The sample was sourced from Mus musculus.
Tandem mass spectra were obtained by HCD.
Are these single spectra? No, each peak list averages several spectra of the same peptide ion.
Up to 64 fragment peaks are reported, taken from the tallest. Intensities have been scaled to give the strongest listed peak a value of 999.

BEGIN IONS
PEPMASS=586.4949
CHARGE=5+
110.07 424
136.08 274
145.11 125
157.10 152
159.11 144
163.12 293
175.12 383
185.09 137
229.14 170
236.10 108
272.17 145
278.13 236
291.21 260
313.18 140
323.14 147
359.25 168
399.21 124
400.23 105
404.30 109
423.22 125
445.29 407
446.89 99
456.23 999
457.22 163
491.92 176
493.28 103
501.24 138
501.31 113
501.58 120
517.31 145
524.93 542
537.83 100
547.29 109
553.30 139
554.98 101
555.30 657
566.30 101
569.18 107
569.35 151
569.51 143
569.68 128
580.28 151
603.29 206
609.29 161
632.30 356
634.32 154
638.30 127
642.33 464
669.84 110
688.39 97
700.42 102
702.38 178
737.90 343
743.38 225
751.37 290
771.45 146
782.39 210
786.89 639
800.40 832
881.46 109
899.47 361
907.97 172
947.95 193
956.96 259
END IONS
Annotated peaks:
175.12  y1
399.21  y3
456.23  y4
555.30  y5
642.33  y6
743.38  y7
800.40  y8
899.47  y9
278.13  b3++
634.32  b8++
423.22  b8+++
669.84  b9++
446.89  b9+++
751.37  b10++
786.89  b11++
524.93  b11+++
782.39  y8-H2O
881.46  y9-H2O
229.14  b3-H3PO4++
702.38  b10-H3PO4++
737.90  b11-H3PO4++
956.96  b15-H2O++
157.10  internal VG
185.09  internal PS
501.31  internal LDK[iTRAQ4plex]
110.07  immonium H
136.08  immonium Y
145.11  cleaved tag
Candidate sequences:
1. [iTRAQ4plex]-SRS[Phospho]PLDK[iTRAQ4plex]DAYAPSSSVVGTSVGSHR (medium)
2. [iTRAQ4plex]-S[Phospho]RSPLDK[iTRAQ4plex]DAYAPSSSVVGTSVGSHR (very low)
Positional isomers that this scan does not fully resolve.
Taxon: Mus musculus